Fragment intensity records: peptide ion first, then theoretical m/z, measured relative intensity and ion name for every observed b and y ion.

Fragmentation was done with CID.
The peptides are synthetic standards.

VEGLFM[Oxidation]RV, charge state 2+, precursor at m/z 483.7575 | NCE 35
```text
mz: 229.118 relInt: 37 assignment: b2+
mz: 274.187 relInt: 5 assignment: y2+
mz: 284.649 relInt: 3 assignment: y4++
mz: 286.140 relInt: 14 assignment: b3+
mz: 369.702 relInt: 8 assignment: y6++
mz: 399.224 relInt: 14 assignment: b4+
mz: 421.223 relInt: 12 assignment: y3+
mz: 425.218 relInt: 17 assignment: b7++
mz: 434.223 relInt: 13 assignment: y7++
mz: 546.292 relInt: 3 assignment: b5+
mz: 568.291 relInt: 56 assignment: y4+
mz: 681.375 relInt: 5 assignment: y5+
mz: 693.328 relInt: 2 assignment: b6+
mz: 738.397 relInt: 100 assignment: y6+
mz: 849.429 relInt: 2 assignment: b7+
mz: 867.439 relInt: 5 assignment: y7+
```

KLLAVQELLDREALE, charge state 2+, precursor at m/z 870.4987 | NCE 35
```text
mz: 355.270 relInt: 2 assignment: b3+
mz: 426.307 relInt: 3 assignment: b4+
mz: 525.376 relInt: 8 assignment: b5+
mz: 617.325 relInt: 19 assignment: y5+
mz: 640.390 relInt: 4 assignment: b11++
mz: 653.434 relInt: 3 assignment: b6+
mz: 704.912 relInt: 17 assignment: b12++
mz: 732.352 relInt: 18 assignment: y6+
mz: 740.430 relInt: 55 assignment: b13++
mz: 782.477 relInt: 13 assignment: b7+
mz: 796.972 relInt: 100 assignment: b14++
mz: 806.451 relInt: 3 assignment: y14++
mz: 845.436 relInt: 11 assignment: y7+
mz: 895.561 relInt: 6 assignment: b8+
mz: 958.520 relInt: 11 assignment: y8+
mz: 1008.645 relInt: 8 assignment: b9+
mz: 1087.563 relInt: 10 assignment: y9+
mz: 1123.672 relInt: 14 assignment: b10+
mz: 1215.622 relInt: 16 assignment: y10+
mz: 1279.773 relInt: 3 assignment: b11+
mz: 1314.690 relInt: 12 assignment: y11+
mz: 1385.727 relInt: 10 assignment: y12+
mz: 1408.816 relInt: 2 assignment: b12+
mz: 1479.853 relInt: 3 assignment: b13+
mz: 1498.811 relInt: 9 assignment: y13+
mz: 1611.895 relInt: 4 assignment: y14+
```

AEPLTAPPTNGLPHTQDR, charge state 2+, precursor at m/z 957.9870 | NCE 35
```text
mz: 411.224 relInt: 2 assignment: b4+
mz: 418.204 relInt: 1 assignment: y3+
mz: 512.271 relInt: 3 assignment: b5+
mz: 519.252 relInt: 3 assignment: y4+
mz: 583.309 relInt: 14 assignment: b6+
mz: 618.310 relInt: 2 assignment: y11++
mz: 656.311 relInt: 2 assignment: y5+
mz: 666.836 relInt: 77 assignment: y12++
mz: 680.361 relInt: 2 assignment: b7+
mz: 702.355 relInt: 8 assignment: y13++
mz: 753.364 relInt: 49 assignment: y6+
mz: 857.947 relInt: 75 assignment: y16++
mz: 866.448 relInt: 3 assignment: y7+
mz: 878.462 relInt: 2 assignment: b9+
mz: 922.469 relInt: 5 assignment: y17++
mz: 923.469 relInt: 10 assignment: y8+
mz: 992.505 relInt: 1 assignment: b10+
mz: 1037.512 relInt: 2 assignment: y9+
mz: 1138.560 relInt: 1 assignment: y10+
mz: 1162.610 relInt: 13 assignment: b12+
mz: 1235.613 relInt: 6 assignment: y11+
mz: 1332.666 relInt: 100 assignment: y12+
mz: 1396.722 relInt: 2 assignment: b14+
mz: 1403.703 relInt: 10 assignment: y13+
mz: 1497.770 relInt: 1 assignment: b15+
mz: 1504.750 relInt: 3 assignment: y14+
mz: 1740.855 relInt: 2 assignment: b17+
```

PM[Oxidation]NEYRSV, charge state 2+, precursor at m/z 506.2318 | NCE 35
```text
mz: 205.118 relInt: 3 assignment: y2+
mz: 245.095 relInt: 31 assignment: b2+
mz: 359.138 relInt: 6 assignment: b3+
mz: 361.219 relInt: 11 assignment: y3+
mz: 384.188 relInt: 1 assignment: y6++
mz: 404.176 relInt: 28 assignment: b6++
mz: 447.692 relInt: 52 assignment: b7++
mz: 457.705 relInt: 14 assignment: y7++
mz: 488.181 relInt: 43 assignment: b4+
mz: 524.283 relInt: 54 assignment: y4+
mz: 651.244 relInt: 4 assignment: b5+
mz: 653.325 relInt: 15 assignment: y5+
mz: 767.368 relInt: 100 assignment: y6+
mz: 807.345 relInt: 2 assignment: b6+
mz: 894.377 relInt: 2 assignment: b7+
mz: 914.404 relInt: 18 assignment: y7+
```

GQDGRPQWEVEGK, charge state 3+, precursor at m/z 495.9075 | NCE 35
```text
mz: 186.087 relInt: 11 assignment: b2+
mz: 204.134 relInt: 5 assignment: y2+
mz: 301.114 relInt: 3 assignment: b3+
mz: 370.178 relInt: 1 assignment: b7++
mz: 432.245 relInt: 2 assignment: y4+
mz: 463.217 relInt: 2 assignment: b8++
mz: 486.743 relInt: 4 assignment: y8++
mz: 514.237 relInt: 1 assignment: b5+
mz: 527.739 relInt: 1 assignment: b9++
mz: 561.288 relInt: 2 assignment: y5+
mz: 593.304 relInt: 27 assignment: y10++
mz: 641.794 relInt: 7 assignment: b11++
mz: 650.818 relInt: 100 assignment: y11++
mz: 747.367 relInt: 3 assignment: y6+
```

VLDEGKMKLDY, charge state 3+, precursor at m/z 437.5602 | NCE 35
```text
mz: 182.081 relInt: 5 assignment: y1+
mz: 213.160 relInt: 10 assignment: b2+
mz: 328.187 relInt: 3 assignment: b3+
mz: 410.192 relInt: 1 assignment: y3+
mz: 427.726 relInt: 26 assignment: y7++
mz: 457.229 relInt: 2 assignment: b4+
mz: 492.247 relInt: 6 assignment: y8++
mz: 549.760 relInt: 99 assignment: y9++
mz: 565.300 relInt: 10 assignment: b10++
mz: 606.302 relInt: 100 assignment: y10++
mz: 669.328 relInt: 2 assignment: y5+
```

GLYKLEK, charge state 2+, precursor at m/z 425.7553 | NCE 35
```text
mz: 147.113 relInt: 11 assignment: y1+
mz: 171.113 relInt: 13 assignment: b2+
mz: 276.155 relInt: 4 assignment: y2+
mz: 334.176 relInt: 3 assignment: b3+
mz: 340.703 relInt: 55 assignment: y5++
mz: 389.239 relInt: 15 assignment: y3+
mz: 397.245 relInt: 14 assignment: y6++
mz: 462.271 relInt: 2 assignment: b4+
mz: 517.334 relInt: 24 assignment: y4+
mz: 575.355 relInt: 6 assignment: b5+
mz: 680.398 relInt: 100 assignment: y5+
mz: 704.398 relInt: 37 assignment: b6+
```

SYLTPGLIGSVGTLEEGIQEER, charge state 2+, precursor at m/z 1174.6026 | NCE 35
```text
mz: 433.204 relInt: 2 assignment: y3+
mz: 465.234 relInt: 3 assignment: b4+
mz: 561.263 relInt: 5 assignment: y4+
mz: 562.287 relInt: 1 assignment: b5+
mz: 674.347 relInt: 1 assignment: y5+
mz: 731.368 relInt: 8 assignment: y6+
mz: 732.393 relInt: 6 assignment: b7+
mz: 845.477 relInt: 10 assignment: b8+
mz: 860.411 relInt: 10 assignment: y7+
mz: 902.498 relInt: 3 assignment: b9+
mz: 942.489 relInt: 100 assignment: y18++
mz: 989.530 relInt: 19 assignment: b10+
mz: 993.013 relInt: 27 assignment: y19++
mz: 1049.555 relInt: 5 assignment: y20++
mz: 1088.599 relInt: 6 assignment: b11+
mz: 1102.537 relInt: 7 assignment: y9+
mz: 1145.620 relInt: 4 assignment: b12+
mz: 1203.585 relInt: 7 assignment: y10+
mz: 1246.668 relInt: 1 assignment: b13+
mz: 1260.607 relInt: 34 assignment: y11+
mz: 1359.675 relInt: 11 assignment: y12+
mz: 1446.707 relInt: 7 assignment: y13+
mz: 1488.794 relInt: 4 assignment: b15+
mz: 1503.729 relInt: 37 assignment: y14+
mz: 1616.813 relInt: 12 assignment: y15+
mz: 1617.837 relInt: 12 assignment: b16+
mz: 1729.897 relInt: 1 assignment: y16+
mz: 1787.943 relInt: 6 assignment: b18+
mz: 1883.971 relInt: 16 assignment: y18+
mz: 1916.001 relInt: 1 assignment: b19+
```

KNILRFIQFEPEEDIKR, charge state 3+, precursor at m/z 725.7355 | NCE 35
```text
mz: 243.145 relInt: 2 assignment: b2+
mz: 303.214 relInt: 3 assignment: y2+
mz: 356.229 relInt: 3 assignment: b3+
mz: 386.745 relInt: 2 assignment: b6++
mz: 416.298 relInt: 8 assignment: y3+
mz: 443.287 relInt: 3 assignment: b7++
mz: 443.735 relInt: 33 assignment: y7++
mz: 469.313 relInt: 1 assignment: b4+
mz: 507.316 relInt: 12 assignment: b8++
mz: 508.256 relInt: 4 assignment: y8++
mz: 531.325 relInt: 5 assignment: y4+
mz: 580.851 relInt: 17 assignment: b9++
mz: 581.791 relInt: 7 assignment: y9++
mz: 625.414 relInt: 7 assignment: b5+
mz: 645.820 relInt: 72 assignment: y10++
mz: 660.367 relInt: 11 assignment: y5+
mz: 693.898 relInt: 25 assignment: b11++
mz: 702.362 relInt: 4 assignment: y11++
mz: 758.420 relInt: 7 assignment: b12++
mz: 772.483 relInt: 3 assignment: b6+
mz: 775.896 relInt: 4 assignment: y12++
mz: 789.410 relInt: 8 assignment: y6+
mz: 822.941 relInt: 3 assignment: b13++
mz: 853.947 relInt: 7 assignment: y13++
mz: 880.454 relInt: 9 assignment: b14++
mz: 885.567 relInt: 8 assignment: b7+
mz: 886.463 relInt: 100 assignment: y7+
mz: 910.489 relInt: 13 assignment: y14++
mz: 936.996 relInt: 5 assignment: b15++
mz: 967.031 relInt: 19 assignment: y15++
mz: 1001.044 relInt: 9 assignment: b16++
mz: 1013.625 relInt: 8 assignment: b8+
mz: 1015.505 relInt: 17 assignment: y8+
mz: 1024.052 relInt: 77 assignment: y16++
mz: 1160.694 relInt: 4 assignment: b9+
mz: 1162.574 relInt: 12 assignment: y9+
mz: 1289.736 relInt: 12 assignment: b10+
mz: 1290.632 relInt: 7 assignment: y10+
```

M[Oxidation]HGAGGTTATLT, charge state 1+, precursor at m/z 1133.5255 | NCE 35
```text
mz: 413.160 relInt: 3 assignment: b4+
mz: 470.182 relInt: 2 assignment: b5+
mz: 506.282 relInt: 2 assignment: y5+
mz: 527.203 relInt: 3 assignment: b6+
mz: 628.251 relInt: 2 assignment: b7+
mz: 664.351 relInt: 1 assignment: y7+
mz: 721.373 relInt: 1 assignment: y8+
mz: 729.298 relInt: 5 assignment: b8+
mz: 792.410 relInt: 3 assignment: y9+
mz: 800.336 relInt: 18 assignment: b9+
mz: 849.431 relInt: 16 assignment: y10+
mz: 901.383 relInt: 14 assignment: b10+
mz: 986.490 relInt: 13 assignment: y11+
mz: 1014.467 relInt: 100 assignment: b11+
```

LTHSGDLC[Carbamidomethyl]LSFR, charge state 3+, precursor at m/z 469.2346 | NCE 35
```text
mz: 175.119 relInt: 1 assignment: y1+
mz: 261.655 relInt: 11 assignment: y4++
mz: 306.143 relInt: 2 assignment: b6++
mz: 322.187 relInt: 13 assignment: y2+
mz: 341.671 relInt: 27 assignment: y5++
mz: 352.198 relInt: 1 assignment: b3+
mz: 362.685 relInt: 10 assignment: b7++
mz: 398.213 relInt: 9 assignment: y6++
mz: 409.219 relInt: 91 assignment: y3+
mz: 439.230 relInt: 3 assignment: b4+
mz: 442.700 relInt: 56 assignment: b8++
mz: 499.242 relInt: 26 assignment: b9++
mz: 522.303 relInt: 100 assignment: y4+
mz: 527.753 relInt: 2 assignment: y9++
mz: 542.758 relInt: 10 assignment: b10++
mz: 596.282 relInt: 2 assignment: y10++
mz: 611.278 relInt: 15 assignment: b6+
mz: 616.292 relInt: 1 assignment: b11++
mz: 646.806 relInt: 2 assignment: y11++
mz: 682.334 relInt: 16 assignment: y5+
mz: 724.362 relInt: 20 assignment: b7+
mz: 884.393 relInt: 16 assignment: b8+
```

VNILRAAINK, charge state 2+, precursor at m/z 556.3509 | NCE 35
```text
mz: 214.119 relInt: 22 assignment: b2+
mz: 261.156 relInt: 26 assignment: y2+
mz: 327.203 relInt: 10 assignment: b3+
mz: 369.735 relInt: 1 assignment: b7++
mz: 374.240 relInt: 14 assignment: y3+
mz: 393.253 relInt: 3 assignment: y7++
mz: 426.277 relInt: 4 assignment: b8++
mz: 440.287 relInt: 3 assignment: b4+
mz: 445.277 relInt: 5 assignment: y4+
mz: 449.795 relInt: 22 assignment: y8++
mz: 483.298 relInt: 4 assignment: b9++
mz: 506.817 relInt: 36 assignment: y9++
mz: 516.314 relInt: 12 assignment: y5+
mz: 596.388 relInt: 14 assignment: b5+
mz: 667.425 relInt: 6 assignment: b6+
mz: 672.415 relInt: 12 assignment: y6+
mz: 738.462 relInt: 38 assignment: b7+
mz: 785.499 relInt: 29 assignment: y7+
mz: 851.546 relInt: 100 assignment: b8+
mz: 898.583 relInt: 13 assignment: y8+
mz: 965.589 relInt: 48 assignment: b9+
mz: 1012.626 relInt: 2 assignment: y9+
```

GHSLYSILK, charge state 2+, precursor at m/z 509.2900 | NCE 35
```text
mz: 195.088 relInt: 38 assignment: b2+
mz: 260.197 relInt: 8 assignment: y2+
mz: 282.120 relInt: 10 assignment: b3+
mz: 373.281 relInt: 2 assignment: y3+
mz: 395.204 relInt: 10 assignment: b4+
mz: 436.237 relInt: 2 assignment: b8++
mz: 460.313 relInt: 12 assignment: y4+
mz: 480.779 relInt: 12 assignment: y8++
mz: 558.267 relInt: 8 assignment: b5+
mz: 623.376 relInt: 45 assignment: y5+
mz: 645.299 relInt: 5 assignment: b6+
mz: 736.460 relInt: 58 assignment: y6+
mz: 758.383 relInt: 10 assignment: b7+
mz: 823.492 relInt: 100 assignment: y7+
mz: 871.467 relInt: 18 assignment: b8+
```

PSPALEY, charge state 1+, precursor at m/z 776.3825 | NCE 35
```text
mz: 282.145 relInt: 8 assignment: b3+
mz: 353.182 relInt: 11 assignment: b4+
mz: 424.208 relInt: 3 assignment: y3+
mz: 466.266 relInt: 22 assignment: b5+
mz: 592.298 relInt: 100 assignment: y5+
mz: 595.309 relInt: 62 assignment: b6+
mz: 679.330 relInt: 3 assignment: y6+
```